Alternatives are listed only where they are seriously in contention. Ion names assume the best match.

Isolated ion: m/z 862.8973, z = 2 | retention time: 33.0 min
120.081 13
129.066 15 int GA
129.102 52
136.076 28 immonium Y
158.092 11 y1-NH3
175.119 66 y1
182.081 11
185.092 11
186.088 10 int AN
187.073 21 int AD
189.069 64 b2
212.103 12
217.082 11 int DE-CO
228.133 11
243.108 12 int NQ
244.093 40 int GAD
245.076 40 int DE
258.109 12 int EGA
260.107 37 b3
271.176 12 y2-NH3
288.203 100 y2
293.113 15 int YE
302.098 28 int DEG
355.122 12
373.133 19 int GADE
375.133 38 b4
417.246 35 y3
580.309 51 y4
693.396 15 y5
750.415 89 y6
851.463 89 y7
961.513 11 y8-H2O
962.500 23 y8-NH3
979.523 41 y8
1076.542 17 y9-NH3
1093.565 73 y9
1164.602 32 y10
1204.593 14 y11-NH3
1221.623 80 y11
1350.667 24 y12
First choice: MGADEGANQTGLYELR [very strong]
Modified residues: none; Monoisotopic mass: 1723.7835 Da; Precursor mass error: -2.0 ppm; Explained intensity: 91%; Bonds covered: 14 of 15; Protein: Ubiquitin carboxyl-terminal hydrolase (AA0117_g7611, A0A177E010); Protein positions: 480-495

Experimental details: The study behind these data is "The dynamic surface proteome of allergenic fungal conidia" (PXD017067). Experimental condition: organism: Alternaria alternata; material: resting conidia. Protein digestion was performed with trypsin. Tandem mass spectra were obtained on Q Exactive.